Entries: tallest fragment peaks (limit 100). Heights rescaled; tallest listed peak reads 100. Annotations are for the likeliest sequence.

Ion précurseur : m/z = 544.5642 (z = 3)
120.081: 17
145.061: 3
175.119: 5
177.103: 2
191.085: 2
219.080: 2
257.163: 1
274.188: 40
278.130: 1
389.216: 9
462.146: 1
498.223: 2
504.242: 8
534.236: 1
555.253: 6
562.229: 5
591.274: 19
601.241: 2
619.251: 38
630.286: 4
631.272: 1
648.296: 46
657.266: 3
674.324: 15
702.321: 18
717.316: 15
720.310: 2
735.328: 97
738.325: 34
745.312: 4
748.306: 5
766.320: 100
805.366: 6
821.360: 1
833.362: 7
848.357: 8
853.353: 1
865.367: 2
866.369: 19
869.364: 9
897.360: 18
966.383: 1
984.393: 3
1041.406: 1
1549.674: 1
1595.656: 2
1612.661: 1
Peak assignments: y1 +R at 175.12, y2 +V at 274.19, y3 +D at 389.22, y4 +D at 504.24, y5 +S at 591.27, y6 +G at 648.30, y7 +S at 735.33, y8 +M at 866.37, b4 at 562.23, b5 +G at 619.25, b6 +F at 766.32, b7 +M at 897.36, b8 +S at 984.39, b9 +G at 1041.41, y2-17 at 257.16, y6-18 at 630.29, y6-17 at 631.27, y7-18 at 717.32, y8-18 at 848.36, b5-64 at 555.25, b5-18 at 601.24, b6-64 at 702.32, b6-18 at 748.31, b7-64 at 833.36, b8-18 at 966.38, a4 at 534.24, a6 at 738.33, a7 at 869.36, internal SG at 145.06, internal MS-28 at 191.09, internal MS at 219.08, imm(F) at 120.08
Best hit: M(+15.99)REEGFMSGSDDVR [98%]
Modifications: oxidation on M1; Formula: C64H102N20O26S2; Precursor mass error: -0.5 ppm; Matched intensity: 92%; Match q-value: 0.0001; Neutral mass: 1630.671 Da

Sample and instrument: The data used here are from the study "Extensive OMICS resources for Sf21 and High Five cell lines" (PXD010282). The study's record names Spodoptera frugiperda and Trichoplusia ni. Sample conditions: strain: High Five; material: cells; extract: tryptic peptides, high pH reversed-phase prefractionated; method: MaxQuant Andromeda peak list, HCD FTMS. The protein sample was treated with trypsin for digestion. Fragment peaks have been charge-reduced to 1+ wherever their charge could be determined.